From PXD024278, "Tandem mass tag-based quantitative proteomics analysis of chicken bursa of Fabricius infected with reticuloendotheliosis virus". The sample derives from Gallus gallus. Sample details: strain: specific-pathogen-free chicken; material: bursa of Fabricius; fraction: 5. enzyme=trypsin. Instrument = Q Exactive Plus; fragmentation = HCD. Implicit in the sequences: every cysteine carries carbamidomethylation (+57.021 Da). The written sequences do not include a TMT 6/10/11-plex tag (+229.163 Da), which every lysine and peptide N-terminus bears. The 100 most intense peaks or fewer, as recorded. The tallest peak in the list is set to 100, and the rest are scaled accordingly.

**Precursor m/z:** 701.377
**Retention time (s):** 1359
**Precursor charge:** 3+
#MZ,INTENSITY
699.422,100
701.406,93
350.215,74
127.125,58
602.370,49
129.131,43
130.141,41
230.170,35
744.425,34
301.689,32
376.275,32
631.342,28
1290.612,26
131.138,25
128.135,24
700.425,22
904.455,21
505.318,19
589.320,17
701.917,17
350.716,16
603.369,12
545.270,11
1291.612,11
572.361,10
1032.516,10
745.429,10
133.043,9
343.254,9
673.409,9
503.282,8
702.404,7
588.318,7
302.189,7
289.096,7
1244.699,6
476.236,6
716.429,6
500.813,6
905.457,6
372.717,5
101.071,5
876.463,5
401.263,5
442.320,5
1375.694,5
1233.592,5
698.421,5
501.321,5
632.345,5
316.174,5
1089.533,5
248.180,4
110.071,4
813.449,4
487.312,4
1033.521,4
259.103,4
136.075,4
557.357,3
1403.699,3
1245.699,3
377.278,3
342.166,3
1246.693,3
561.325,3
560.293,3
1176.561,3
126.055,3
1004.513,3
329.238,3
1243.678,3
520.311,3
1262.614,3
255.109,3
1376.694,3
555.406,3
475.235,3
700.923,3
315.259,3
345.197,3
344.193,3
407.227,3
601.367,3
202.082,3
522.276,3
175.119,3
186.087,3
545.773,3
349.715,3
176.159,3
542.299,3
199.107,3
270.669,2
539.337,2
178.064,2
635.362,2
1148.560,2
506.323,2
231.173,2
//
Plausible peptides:
- LCQLCQGSGGIPPEK	almost certain, 99%
Mods: only the fixed ones; Chemical formula: C84[13C]8H154N22[15N]2O27S2; Monoisotopic mass: 2101.1066 Da; Share of listed intensity explained: 72%; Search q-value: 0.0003; Measured neutral mass: 2101.109 Da; Order not fixed by the main ion series: none
Peak assignments: 699.42 = y4, 350.22 = y4++, 127.13 = reporter, 602.37 = y3, 129.13 = reporter, 130.14 = reporter, 230.17 = intact tag, 744.43 = b4, 301.69 = y3++, 376.28 = y1, 631.34 = b3, 1290.61 = b10, 131.14 = reporter, 128.14 = reporter, 700.43 = y4 iso1, 904.46 = b5, 505.32 = y2, 350.72 = y4++ iso1, 603.37 = y3 iso1, 1291.61 = b10 iso1, 1032.52 = b6, 745.43 = b4 iso1, 133.04 = immonium C(cam), 343.25 = b1, 503.28 = b2, 302.19 = y3++ iso1, 289.10 = CQ internal, 716.43 = a4, 905.46 = b5 iso1, 101.07 = immonium Q, 876.46 = a5, 1375.69 = a11, 1233.59 = b9, 632.35 = b3 iso1, 1089.53 = b7, 487.31 = y2-H2O, 1033.52 = b6 iso1, 259.10 = GSGG internal, 1403.70 = b11, 377.28 = y1 iso1, 1176.56 = b8, 1004.51 = a6, 1262.61 = a10, 1376.69 = a11 iso1, 315.26 = a1, 202.08 = GSG internal, 186.09 = QG internal, 506.32 = y2 iso1, 231.17 = intact tag iso1